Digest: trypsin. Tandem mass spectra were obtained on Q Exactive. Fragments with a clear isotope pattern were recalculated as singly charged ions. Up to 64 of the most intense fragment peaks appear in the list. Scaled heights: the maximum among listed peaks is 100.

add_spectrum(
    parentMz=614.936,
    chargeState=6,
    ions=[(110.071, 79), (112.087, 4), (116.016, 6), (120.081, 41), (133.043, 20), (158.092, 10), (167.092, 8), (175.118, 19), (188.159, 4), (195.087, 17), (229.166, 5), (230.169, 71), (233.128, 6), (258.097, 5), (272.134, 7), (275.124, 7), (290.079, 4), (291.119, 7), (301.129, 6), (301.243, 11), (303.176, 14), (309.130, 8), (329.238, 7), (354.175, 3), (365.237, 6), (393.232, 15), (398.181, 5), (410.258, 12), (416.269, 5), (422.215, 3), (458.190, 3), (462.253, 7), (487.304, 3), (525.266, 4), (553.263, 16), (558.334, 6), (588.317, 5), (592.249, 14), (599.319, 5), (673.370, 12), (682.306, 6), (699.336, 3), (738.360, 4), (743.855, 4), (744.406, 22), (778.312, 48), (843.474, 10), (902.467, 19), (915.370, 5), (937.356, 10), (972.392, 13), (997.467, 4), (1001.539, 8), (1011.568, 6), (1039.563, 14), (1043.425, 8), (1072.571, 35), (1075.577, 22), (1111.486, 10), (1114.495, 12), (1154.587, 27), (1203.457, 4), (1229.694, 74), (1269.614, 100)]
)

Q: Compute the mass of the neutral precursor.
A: Multiplying (m/z − 1.00728) by 6 gives a neutral mass of 3683.572 Da.

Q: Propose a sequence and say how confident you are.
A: {"[+229.1629]-YC[+57.0215]EK[+229.1629]DDFSC[+57.0215]PYHHGNLC[+57.0215]AGHGEC[+57.0215]EAGR": "high"}

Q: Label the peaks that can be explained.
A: immonium H = 110.071 | immonium R-NH3 = 112.087 | immonium F = 120.081 | immonium C(cam) = 133.043 | y1-NH3+ = 158.092 | internal HG-CO = 167.092 | y1+ = 175.118 | internal HG = 195.087 | intact tag = 230.169 | internal HH = 275.124 | internal C[+57.0215]E = 290.079 | internal YH = 301.129 | y3+ = 303.176 | internal HGN = 309.130 | a1+ = 365.237 | b1+ = 393.232 | internal PYH = 398.181 | internal HGNL = 422.215 | y8++ = 458.190 | internal EK[+229.1629] = 487.304 | a2+ = 525.266 | b2+ = 553.263 | internal K[+229.1629]DD = 588.317 | y5+ = 592.249 | b3+ = 682.306 | y7+ = 778.312 | y8+ = 915.370 | y9+ = 972.392 | a4+ = 1011.568 | b4+ = 1039.563 | y10+ = 1043.425 | b5+ = 1154.587 | y11+ = 1203.457 | b6+ = 1269.614

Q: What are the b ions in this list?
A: b1, b2, b3, b4, b5 and b6.

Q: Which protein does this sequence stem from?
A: Integrin beta-8 (ITGB8, P26012), residues 545 to 571.